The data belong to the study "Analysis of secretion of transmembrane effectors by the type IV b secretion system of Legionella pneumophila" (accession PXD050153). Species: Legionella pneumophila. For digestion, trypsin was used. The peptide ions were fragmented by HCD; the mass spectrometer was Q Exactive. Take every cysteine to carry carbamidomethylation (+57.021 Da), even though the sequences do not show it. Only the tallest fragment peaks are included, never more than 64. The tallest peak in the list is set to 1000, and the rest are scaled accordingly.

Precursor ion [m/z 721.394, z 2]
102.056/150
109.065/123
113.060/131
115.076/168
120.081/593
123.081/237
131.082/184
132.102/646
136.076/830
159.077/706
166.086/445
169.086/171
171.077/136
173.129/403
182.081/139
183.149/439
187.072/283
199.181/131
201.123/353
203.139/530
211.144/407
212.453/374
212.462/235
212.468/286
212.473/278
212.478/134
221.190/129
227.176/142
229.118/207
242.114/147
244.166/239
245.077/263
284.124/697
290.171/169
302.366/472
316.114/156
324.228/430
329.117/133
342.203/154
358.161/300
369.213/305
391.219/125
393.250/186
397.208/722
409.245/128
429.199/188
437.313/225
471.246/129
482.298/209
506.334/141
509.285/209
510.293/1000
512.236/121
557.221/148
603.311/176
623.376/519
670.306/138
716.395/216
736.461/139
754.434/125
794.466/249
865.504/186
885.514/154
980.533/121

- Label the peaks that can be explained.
  132.102,y1
203.139,y2
290.171,y3
391.219,y4
187.072,b2
284.124,b3
397.208,b4
510.293,b5
623.376,b6
736.461,b7
980.533,b9
159.077,a2
369.213,a4
482.298,a5
316.114,int. DEA
324.228,int. PIL
342.203,int. ILD
358.161,int. LDE
429.199,int. LDEA
437.313,int. PILI
471.246,int. ILDE
102.056,E immonium

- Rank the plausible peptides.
  DAPILILDEATSAL
Estimated confidence: almost certain

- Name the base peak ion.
  At m/z 510.293: b5, corresponding to the first 5 residues (DAPIL), charge 1+.

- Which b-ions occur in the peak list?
  b2, b3, b4, b5, b6, b7 and b9.